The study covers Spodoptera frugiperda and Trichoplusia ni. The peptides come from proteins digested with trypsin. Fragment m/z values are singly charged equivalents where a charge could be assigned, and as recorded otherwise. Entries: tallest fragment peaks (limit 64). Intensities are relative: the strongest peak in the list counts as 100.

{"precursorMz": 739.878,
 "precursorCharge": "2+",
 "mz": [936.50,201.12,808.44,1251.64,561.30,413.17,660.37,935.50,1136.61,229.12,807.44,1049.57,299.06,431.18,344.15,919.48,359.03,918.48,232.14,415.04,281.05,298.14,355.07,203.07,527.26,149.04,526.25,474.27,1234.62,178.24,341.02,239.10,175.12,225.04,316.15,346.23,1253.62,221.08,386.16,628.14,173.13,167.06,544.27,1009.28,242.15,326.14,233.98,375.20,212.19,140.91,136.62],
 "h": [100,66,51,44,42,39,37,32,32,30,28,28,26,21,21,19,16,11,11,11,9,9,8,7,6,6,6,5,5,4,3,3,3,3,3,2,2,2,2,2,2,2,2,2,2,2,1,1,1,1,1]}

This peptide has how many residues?
Number of residues: 13.

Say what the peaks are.
ion	m/z
y1	175.12
y2	232.14
y4	474.27
y5	561.30
y6	660.37
y7	807.44
y8	935.50
b2	229.12
b3	344.15
b4	431.18
y8-NH3	918.48
b3-H2O	326.14
b4-H2O	413.17
b5-H2O	526.25
a2	201.12
a3	316.15
DS internal	203.07
IQ internal	242.15
QFV internal	375.20

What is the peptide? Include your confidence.
DIDSIQFVSEIGR (0.99)